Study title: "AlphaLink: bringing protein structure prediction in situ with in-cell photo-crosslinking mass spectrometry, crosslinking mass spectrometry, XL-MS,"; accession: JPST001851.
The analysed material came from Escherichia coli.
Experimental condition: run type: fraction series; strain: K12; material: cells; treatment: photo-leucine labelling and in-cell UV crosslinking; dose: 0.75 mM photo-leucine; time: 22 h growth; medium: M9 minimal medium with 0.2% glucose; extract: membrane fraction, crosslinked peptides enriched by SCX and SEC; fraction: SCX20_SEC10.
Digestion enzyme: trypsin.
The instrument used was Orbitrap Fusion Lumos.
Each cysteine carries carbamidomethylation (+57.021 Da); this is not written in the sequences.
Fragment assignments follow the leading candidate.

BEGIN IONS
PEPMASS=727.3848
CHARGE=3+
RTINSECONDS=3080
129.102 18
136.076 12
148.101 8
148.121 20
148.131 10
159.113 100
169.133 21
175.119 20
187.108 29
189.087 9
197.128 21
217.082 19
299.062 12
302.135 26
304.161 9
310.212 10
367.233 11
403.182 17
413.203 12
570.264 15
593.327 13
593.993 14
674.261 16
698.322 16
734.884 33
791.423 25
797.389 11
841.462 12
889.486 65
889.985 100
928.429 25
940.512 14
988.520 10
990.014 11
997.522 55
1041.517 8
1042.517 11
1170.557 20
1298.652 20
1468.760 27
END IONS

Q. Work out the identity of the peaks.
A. 175.119 = y_1, 304.161 = y_2, 570.264 = y_4, 698.322 = y_5, 797.389 = y_6, 928.429 = y_7, 1041.517 = y_8, 1170.557 = y_9, 1298.652 = y_10, 1468.760 = y_12, 734.884 = y_12 2+, 791.423 = y_13 2+, 889.486 = y_15 2+, 997.522 = y_17 2+, 187.108 = b_2, 302.135 = b_3, 403.182 = b_4, 988.520 = y_17-H2O 2+, 159.113 = a_2, 169.133 = internal PV-CO, 189.087 = internal DT-CO, 197.128 = internal PV, 217.082 = internal DT, 310.212 = internal PVI, 367.233 = internal PVIG, 413.203 = internal VDTP, 889.985 = y_15 2+ isotope

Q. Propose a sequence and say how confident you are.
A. SVDTPVIGLKELMVQHEER, 99%

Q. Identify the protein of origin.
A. Cytochrome bd-I ubiquinol oxidase subunit 1 (cydA, P0ABJ9), residues 299 to 317.

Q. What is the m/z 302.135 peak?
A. The peak at m/z 302.135 is b_3: the first 3 residues (SVD), charge 1+.

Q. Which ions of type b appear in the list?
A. b2, b3 and b4.

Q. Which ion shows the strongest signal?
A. The signal at m/z 159.113 is annotated a_2: the first 2 residues (SV), charge 1+, minus CO.